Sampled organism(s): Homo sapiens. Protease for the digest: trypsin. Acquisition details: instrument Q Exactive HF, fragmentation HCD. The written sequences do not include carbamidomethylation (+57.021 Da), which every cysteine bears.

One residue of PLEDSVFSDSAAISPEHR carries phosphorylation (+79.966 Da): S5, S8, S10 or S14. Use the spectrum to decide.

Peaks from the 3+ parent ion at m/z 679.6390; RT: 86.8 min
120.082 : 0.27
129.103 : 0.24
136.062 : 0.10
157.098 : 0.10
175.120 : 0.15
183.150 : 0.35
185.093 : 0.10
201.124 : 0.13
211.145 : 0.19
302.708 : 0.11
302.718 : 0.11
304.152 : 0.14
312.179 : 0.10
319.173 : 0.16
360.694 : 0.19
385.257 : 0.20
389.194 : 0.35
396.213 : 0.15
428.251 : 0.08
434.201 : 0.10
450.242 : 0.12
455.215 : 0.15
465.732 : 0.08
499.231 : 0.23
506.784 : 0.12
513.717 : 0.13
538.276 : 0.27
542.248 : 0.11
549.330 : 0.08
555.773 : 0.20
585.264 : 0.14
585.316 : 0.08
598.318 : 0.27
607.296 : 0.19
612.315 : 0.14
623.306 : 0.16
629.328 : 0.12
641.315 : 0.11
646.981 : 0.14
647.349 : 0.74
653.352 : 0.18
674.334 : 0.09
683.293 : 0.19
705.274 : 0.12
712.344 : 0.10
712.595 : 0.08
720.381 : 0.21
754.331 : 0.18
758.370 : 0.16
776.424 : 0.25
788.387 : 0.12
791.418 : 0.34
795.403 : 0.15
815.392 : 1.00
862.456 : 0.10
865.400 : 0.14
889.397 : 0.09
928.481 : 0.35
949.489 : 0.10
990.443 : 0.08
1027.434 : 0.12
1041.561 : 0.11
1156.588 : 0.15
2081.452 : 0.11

Modification site S14, peptide PLEDSVFSDSAAIS(ph)PEHR. The ion evidence from y5 at 705.274 and y7 at 889.397 matches a modified S14 and not a modification on S10. There is a fit between y5 at 705.274, y7 at 889.397 and b9 at 990.443 and S14, and none between y5 at 705.274, y7 at 889.397 and b9 at 990.443 and S8. Modification at S14 explains b5 at 542.248, y5 at 705.274 and b7 at 788.387; modification at S5 does not.

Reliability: 99%
Peaks accounted for: 120.08 is F immonium | 175.12 is y1 | 183.15 is a2 | 211.15 is b2 | 304.15 is y5-H3PO4++ | 312.18 is y2 | 360.69 is y6-H3PO4++ | 396.21 is y7-H3PO4++ | 455.22 is b4 | 538.28 is y4 | 542.25 is b5 | 607.30 is y5-H3PO4 | 623.31 is b6-H2O | 641.32 is b6 | 646.98 is precursor-H3PO4+++ | 705.27 is y5 | 720.38 is y6-H3PO4 | 788.39 is b7 | 791.42 is y7-H3PO4 | 862.46 is y8-H3PO4 | 889.40 is y7 | 949.49 is y9-H3PO4 | 990.44 is b9